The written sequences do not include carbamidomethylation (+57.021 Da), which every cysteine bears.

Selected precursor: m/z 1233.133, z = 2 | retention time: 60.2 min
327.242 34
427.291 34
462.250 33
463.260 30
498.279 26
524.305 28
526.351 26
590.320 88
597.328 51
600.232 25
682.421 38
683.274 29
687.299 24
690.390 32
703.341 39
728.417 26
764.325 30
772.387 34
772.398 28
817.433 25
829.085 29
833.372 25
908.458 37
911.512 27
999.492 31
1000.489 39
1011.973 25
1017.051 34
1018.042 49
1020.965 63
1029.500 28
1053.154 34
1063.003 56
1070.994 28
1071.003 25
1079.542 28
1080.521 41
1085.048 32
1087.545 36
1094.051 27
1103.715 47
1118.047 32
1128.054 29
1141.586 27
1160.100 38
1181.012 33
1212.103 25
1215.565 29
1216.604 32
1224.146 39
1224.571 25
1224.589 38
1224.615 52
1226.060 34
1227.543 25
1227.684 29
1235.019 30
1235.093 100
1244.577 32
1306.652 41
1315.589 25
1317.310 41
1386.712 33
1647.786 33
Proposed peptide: VLLVTDSNSTENIFNEVQSIDK
ID confidence: leaning
Annotated peaks: int LLVT = 427.29 | y4+ = 462.25 | b5+ = 526.35 | y5+ = 590.32 | b7+ = 728.42 | y18-H2O++ = 1011.97 | y18++ = 1020.97 | y9+ = 1079.54 | y20-H2O++ = 1118.05 | b11-H2O+ = 1141.59 | prec-NH3++ = 1224.62 | y11+ = 1306.65 | b13+ = 1386.71

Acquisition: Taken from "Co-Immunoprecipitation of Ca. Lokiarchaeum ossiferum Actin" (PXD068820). The sample is from Candidatus Lokiarchaeum ossiferum. Sample details: material: formaldehyde-crosslinked cell lysate; treatment: IgG beads (control); extract: immunoprecipitation, on-bead digest. Cleaved with trypsin. These spectra were measured on timsTOF HT.